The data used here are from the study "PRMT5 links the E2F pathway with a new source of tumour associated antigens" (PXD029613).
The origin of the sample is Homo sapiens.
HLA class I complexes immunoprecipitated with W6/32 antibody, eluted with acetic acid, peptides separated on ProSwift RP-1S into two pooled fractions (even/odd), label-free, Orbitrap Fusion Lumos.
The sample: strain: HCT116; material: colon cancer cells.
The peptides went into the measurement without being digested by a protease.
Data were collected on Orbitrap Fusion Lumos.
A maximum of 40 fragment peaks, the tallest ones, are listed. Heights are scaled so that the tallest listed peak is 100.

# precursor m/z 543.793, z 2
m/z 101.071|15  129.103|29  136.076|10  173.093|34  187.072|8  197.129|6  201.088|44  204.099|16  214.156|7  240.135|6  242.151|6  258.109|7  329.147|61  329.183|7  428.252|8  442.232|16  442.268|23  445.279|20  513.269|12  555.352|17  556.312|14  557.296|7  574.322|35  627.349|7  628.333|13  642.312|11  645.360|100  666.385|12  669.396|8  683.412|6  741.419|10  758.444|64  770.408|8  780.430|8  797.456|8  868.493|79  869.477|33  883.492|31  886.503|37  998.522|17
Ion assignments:
204.099  y2 +NA
445.279  y4 +KI
574.322  y5 +E
645.360  y6 +A
758.444  y7 +L
886.503  y8 +Q
201.088  b2 +AE
329.147  b3 +Q
442.232  b4 +L
513.269  b5 +A
642.312  b6 +E
770.408  b7 +K
883.492  b8 +I
187.072  y2-NH3
428.252  y4-NH3
556.312  y5-H2O
557.296  y5-NH3
627.349  y6-H2O
628.333  y6-NH3
741.419  y7-NH3
868.493  y8-H2O
869.477  y8-NH3
998.522  y9-NH3
173.093  a2
214.156  QL-CO internal
242.151  QL internal
258.109  EQ internal
329.183  AEK internal
442.268  LAEK internal
101.071  imm. Q
Interpretation: AEQLAEKINA
ID confidence: high, 99%
Next best: none
Modified residues: none; Chemical formula: C46H79N13O17; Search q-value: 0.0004; Species: Homo sapiens; Observed mass: 1085.571 Da